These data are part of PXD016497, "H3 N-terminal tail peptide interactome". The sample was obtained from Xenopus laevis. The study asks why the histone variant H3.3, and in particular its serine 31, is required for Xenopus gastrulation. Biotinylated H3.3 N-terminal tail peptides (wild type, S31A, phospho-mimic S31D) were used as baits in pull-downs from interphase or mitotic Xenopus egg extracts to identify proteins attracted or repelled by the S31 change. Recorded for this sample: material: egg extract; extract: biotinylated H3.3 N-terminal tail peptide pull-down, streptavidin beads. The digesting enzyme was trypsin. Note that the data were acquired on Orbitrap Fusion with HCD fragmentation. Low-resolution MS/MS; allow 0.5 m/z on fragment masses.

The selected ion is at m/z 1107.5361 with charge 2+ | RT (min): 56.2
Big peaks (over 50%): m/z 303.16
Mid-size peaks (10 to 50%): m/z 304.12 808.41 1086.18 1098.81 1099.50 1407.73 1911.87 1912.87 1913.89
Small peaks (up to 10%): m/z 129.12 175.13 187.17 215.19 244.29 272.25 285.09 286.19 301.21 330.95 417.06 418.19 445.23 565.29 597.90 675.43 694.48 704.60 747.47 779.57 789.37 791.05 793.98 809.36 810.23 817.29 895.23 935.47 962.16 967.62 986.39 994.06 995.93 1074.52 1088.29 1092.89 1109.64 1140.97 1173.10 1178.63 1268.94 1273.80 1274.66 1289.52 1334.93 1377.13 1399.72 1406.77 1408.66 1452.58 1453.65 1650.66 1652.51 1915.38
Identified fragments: 175.13: y1 +R | 303.16: y2 +Q | 418.19: y3 +D | 565.29: y4 +F | 694.48: y5 +E | 808.41: y6 +N | 215.19: b2 +TL | 1178.63: b11 | 1406.77: b13 +ID | 1911.87: b17 | 285.09: y2-H2O | 286.19: y2-NH3 | 1289.52: y11-NH3 | 1452.58: y12-NH3 | 1273.80: b12-H2O | 1274.66: b12-NH3 | 187.17: a2 | 1098.81: precursor-H2O(2+) | 1099.50: precursor-NH3(2+) | 809.36: y6 isotope | 1453.65: y12-NH3 isotope | 1912.87: b17 isotope
Peptide candidates:
1) TLMAQSIYGGRIDNEFDQR [99%]
PTMs: none | Calculated mass: 2213.0535 Da | Mass error: +1.9 ppm | Share of listed intensity explained: 56% | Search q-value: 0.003 | Observed mass: 2213.058 Da